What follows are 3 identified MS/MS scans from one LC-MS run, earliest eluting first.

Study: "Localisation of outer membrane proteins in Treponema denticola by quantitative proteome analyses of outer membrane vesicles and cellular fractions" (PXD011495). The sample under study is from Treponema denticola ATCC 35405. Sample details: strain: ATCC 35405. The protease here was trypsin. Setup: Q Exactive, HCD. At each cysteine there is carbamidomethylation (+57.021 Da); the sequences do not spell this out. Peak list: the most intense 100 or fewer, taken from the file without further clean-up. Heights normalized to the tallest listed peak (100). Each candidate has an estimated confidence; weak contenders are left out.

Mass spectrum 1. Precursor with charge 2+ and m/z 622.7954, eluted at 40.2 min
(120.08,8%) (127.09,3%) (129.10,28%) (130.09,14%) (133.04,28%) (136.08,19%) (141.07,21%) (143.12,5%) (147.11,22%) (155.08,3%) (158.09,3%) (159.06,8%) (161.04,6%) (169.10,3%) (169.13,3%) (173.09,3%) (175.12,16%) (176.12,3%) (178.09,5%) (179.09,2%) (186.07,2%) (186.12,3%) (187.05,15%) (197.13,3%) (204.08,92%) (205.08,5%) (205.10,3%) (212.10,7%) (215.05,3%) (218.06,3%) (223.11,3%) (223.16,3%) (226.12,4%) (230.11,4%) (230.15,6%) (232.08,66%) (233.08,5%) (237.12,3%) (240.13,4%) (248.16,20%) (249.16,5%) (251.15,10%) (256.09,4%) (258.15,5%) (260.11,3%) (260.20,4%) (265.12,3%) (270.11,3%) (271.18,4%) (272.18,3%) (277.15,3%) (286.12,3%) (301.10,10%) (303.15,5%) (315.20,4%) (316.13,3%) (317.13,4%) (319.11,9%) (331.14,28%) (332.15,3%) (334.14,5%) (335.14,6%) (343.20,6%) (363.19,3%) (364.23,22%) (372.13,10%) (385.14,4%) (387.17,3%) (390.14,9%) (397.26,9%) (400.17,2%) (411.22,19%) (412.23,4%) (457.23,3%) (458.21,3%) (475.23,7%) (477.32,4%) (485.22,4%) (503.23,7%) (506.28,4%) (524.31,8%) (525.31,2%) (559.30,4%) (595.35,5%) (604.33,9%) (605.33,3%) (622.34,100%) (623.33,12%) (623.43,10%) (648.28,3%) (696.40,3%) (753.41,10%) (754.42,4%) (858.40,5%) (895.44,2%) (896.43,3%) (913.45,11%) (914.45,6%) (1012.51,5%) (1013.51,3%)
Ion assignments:
129.10 y1-H2O
130.09 y1-NH3
133.04 a1
136.08 imm. Y
147.11 y1
155.08 int TA-H2O
173.09 int TA
204.08 a2
205.08 a2 13C
212.10 int GTA-H2O
218.06 int CG
230.11 int GTA
230.15 y2-H2O
232.08 b2
233.08 b2 13C
237.12 int YT-CO
248.16 y2
249.16 int LY-CO
260.11 int VC
265.12 int YT
277.15 int LY
301.10 int CGT-H2O
303.15 a3
319.11 int CGT
331.14 b3
332.15 b3 13C
343.20 int GTAL
390.14 int CGTA
411.22 y3
412.23 y3 13C
457.23 y8^2
524.31 y4
525.31 y4 13C
595.35 y5
696.40 y6
753.41 y7
754.42 y7 13C
895.44 y8-H2O
896.43 y8-H2O 13C
913.45 y8
914.45 y8 13C
1012.51 y9
1013.51 y9 13C
Possible sequences: {"CAVCGTALYTK picked at isotope +1": "99%"}
Chemical formula: C52H86N14O17S2
Share of listed intensity explained: 55%
Bond coverage: 9 of 10
Protein match: Proline--tRNA ligase (proS, Q73KJ8)
Residues: 417-427

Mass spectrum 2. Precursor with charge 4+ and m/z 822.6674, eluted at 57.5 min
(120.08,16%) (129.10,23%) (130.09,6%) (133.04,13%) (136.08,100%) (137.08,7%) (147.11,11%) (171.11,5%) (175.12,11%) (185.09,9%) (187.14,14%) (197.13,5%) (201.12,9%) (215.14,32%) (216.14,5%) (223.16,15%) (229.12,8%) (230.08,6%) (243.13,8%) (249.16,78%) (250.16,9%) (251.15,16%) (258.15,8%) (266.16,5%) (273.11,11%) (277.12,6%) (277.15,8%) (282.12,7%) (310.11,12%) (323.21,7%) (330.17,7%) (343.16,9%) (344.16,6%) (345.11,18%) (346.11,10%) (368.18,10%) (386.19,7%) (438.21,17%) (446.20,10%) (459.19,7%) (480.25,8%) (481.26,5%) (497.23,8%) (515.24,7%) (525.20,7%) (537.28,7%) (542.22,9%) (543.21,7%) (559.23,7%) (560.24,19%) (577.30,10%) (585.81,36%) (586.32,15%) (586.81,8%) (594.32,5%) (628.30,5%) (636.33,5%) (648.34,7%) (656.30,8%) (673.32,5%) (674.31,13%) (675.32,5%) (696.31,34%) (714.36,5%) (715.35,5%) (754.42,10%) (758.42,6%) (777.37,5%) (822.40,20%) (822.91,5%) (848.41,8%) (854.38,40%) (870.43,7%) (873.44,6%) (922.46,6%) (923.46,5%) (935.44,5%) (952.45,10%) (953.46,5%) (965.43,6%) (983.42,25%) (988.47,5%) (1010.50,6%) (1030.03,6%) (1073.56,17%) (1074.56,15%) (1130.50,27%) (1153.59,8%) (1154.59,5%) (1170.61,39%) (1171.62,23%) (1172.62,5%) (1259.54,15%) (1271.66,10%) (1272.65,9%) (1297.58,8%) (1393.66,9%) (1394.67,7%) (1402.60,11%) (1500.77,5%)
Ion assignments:
120.08 imm. F
129.10 y1-H2O
130.09 y1-NH3
136.08 imm. Y
137.08 imm. Y 13C
147.11 y1
249.16 a2
250.16 a2 13C
258.15 y2-NH3
277.15 b2
310.11 int N(+0.98)GH
323.21 int PPK
330.17 int DIT
343.16 int NLD
438.21 int N(+0.98)GHK
446.20 int PSFN
537.28 y10^2
577.30 y5
585.81 y11^2
594.32 int PPKAEA
636.33 y12^2
648.34 y6
674.31 int PSFNLD
714.36 b6
777.37 y7
848.41 y8
1073.56 y10
1074.56 y10 13C
1153.59 y11-NH3
1154.59 y11-NH3 13C
1170.61 y11
1171.62 y11 13C
1172.62 y11 13C2
1271.66 y12
Possible sequences: {"YIN(+0.98)GHKPSTQTPSFNLDITPPKAEASTNQK picked at isotope +2": "85%"}
Chemical formula: C144H225N39O49
Share of listed intensity explained: 45%
Bond coverage: 10 of 29
Protein match: OmpA family protein (TDE_2028, Q73L37)
Residues: 640-669

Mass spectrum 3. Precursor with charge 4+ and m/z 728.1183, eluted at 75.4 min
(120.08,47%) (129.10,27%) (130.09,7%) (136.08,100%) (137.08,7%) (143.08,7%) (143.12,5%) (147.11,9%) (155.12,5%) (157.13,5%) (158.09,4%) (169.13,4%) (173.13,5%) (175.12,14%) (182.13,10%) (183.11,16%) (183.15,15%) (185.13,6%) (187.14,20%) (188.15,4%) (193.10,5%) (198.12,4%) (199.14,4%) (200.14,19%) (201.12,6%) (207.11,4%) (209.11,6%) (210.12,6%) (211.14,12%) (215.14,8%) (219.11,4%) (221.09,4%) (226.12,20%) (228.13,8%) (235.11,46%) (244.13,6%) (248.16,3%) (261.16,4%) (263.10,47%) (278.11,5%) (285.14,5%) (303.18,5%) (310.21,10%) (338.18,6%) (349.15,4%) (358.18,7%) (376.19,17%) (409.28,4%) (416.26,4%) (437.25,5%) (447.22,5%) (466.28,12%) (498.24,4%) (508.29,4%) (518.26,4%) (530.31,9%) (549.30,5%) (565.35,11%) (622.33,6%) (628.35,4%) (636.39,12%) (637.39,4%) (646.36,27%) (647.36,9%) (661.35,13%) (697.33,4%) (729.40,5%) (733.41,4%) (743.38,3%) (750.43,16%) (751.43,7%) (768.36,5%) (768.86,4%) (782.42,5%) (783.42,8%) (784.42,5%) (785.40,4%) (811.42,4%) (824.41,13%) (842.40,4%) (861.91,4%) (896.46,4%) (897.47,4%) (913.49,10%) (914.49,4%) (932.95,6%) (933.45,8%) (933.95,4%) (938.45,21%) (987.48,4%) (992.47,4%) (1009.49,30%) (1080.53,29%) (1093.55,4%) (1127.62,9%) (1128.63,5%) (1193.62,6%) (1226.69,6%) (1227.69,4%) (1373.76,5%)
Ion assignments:
120.08 imm. F
129.10 y1-H2O
130.09 y1-NH3
136.08 imm. Y
137.08 imm. Y 13C
143.08 b2
147.11 y1
226.12 int AAT-H2O
244.13 int AAT
349.15 int YNA
466.28 y3
565.35 y4
636.39 y5
637.39 y5 13C
733.41 y6-NH3
750.43 y6
751.43 y6 13C
768.36 b15^2
768.86 b15^2 13C
896.46 y7-NH3
897.47 y7-NH3 13C
913.49 y7
914.49 y7 13C
932.95 b18-H2O^2
933.45 b18-H2O^2 13C
933.95 b18-H2O^2 13C2
1127.62 y9
1128.63 y9 13C
1226.69 y10
1227.69 y10 13C
1373.76 y11
Possible sequences: {"AAYGYSDKDAATLAHFVTIYNAVYRK picked at isotope +1": "90%"}
Chemical formula: C134H198N34O39
Share of listed intensity explained: 38%
Bond coverage: 10 of 25
Protein match: Antigen, putative (TDE_2699, Q73J77)
Residues: 119-144